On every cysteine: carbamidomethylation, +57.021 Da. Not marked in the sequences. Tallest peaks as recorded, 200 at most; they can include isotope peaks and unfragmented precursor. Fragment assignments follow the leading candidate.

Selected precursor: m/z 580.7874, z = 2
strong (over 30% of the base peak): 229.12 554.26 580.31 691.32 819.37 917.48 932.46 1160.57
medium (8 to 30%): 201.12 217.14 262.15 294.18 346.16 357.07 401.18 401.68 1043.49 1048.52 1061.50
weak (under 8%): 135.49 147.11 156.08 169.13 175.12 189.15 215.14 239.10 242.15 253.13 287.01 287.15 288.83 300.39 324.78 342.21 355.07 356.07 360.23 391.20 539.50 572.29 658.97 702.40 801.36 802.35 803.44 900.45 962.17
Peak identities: y1 (175.12) | y2 (262.15) | y3 (391.20) | y4 (554.26) | y5 (691.32) | y5++ (346.16) | y6 (819.37) | y7 (932.46) | y8 (1061.50) | b2 (229.12) | b3 (342.21) | y6-H2O (801.36) | y6-NH3 (802.35) | y6-H2O++ (401.18) | y6-NH3++ (401.68) | y8-H2O (1043.49) | a2 (201.12) | precursor (1160.57) | LQ internal (242.15)
Assignment: VELQHYESR (confidence 0.99)
Modified residues: none
Precursor error: -1.7 ppm
Bonds covered: 8 of 8
Measured neutral mass: 1159.560 Da
Order taken from the database: none

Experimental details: Organisms in this study: Spodoptera frugiperda and Trichoplusia ni. Conditions of this sample: strain: High Five; material: cells; extract: tryptic peptides, high pH reversed-phase prefractionated; method: MaxQuant Andromeda peak list, HCD FTMS. Digestion enzyme: trypsin. These are deconvoluted peaks, so an ion of higher charge, the precursor included, can appear at its 1+ m/z.